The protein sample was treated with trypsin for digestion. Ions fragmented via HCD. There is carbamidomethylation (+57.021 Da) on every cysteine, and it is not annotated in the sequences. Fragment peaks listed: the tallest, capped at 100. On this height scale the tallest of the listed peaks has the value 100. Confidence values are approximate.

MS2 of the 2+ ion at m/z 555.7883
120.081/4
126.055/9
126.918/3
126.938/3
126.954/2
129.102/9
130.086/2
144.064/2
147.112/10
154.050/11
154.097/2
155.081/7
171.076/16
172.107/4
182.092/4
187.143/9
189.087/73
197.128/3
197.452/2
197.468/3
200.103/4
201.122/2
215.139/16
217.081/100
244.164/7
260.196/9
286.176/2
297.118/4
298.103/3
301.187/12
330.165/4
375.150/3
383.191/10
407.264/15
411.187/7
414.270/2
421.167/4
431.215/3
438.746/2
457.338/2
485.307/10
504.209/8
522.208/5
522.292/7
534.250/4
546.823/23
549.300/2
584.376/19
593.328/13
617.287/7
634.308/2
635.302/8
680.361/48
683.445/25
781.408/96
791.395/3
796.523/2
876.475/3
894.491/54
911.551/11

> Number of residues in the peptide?
10 amino acid residues.

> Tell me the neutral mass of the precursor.
The m/z less the proton mass (1.00728), all multiplied by 2, is 1109.562 Da.

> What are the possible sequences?
1) SEITSADFLK, probability 99%

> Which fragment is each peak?
120.081 [imm(F)] | 129.102 [y1-H2O] | 130.086 [y1-NH3] | 147.112 [y1] | 187.143 [int IT-CO] | 189.087 [a2] | 197.128 [int IT-H2O] | 215.139 [int IT] | 217.081 [b2] | 260.196 [y2] | 330.165 [b3] | 375.150 [int TSAD] | 407.264 [y3] | 421.167 [int SADF] | 431.215 [b4] | 438.746 [y8-H2O^2+] | 522.292 [y4] | 593.328 [y5] | 680.361 [y6] | 781.408 [y7] | 876.475 [y8-H2O] | 894.491 [y8]
Probably co-isolated: QADIVVAIGPK, 2+, precursor 555.83. Ions: 200.103 [b2] | 244.164 [y2] | 301.187 [y3] | 414.270 [y4] | 485.307 [y5] | 584.376 [y6] | 683.445 [y7] | 796.523 [y8] | 911.551 [y9]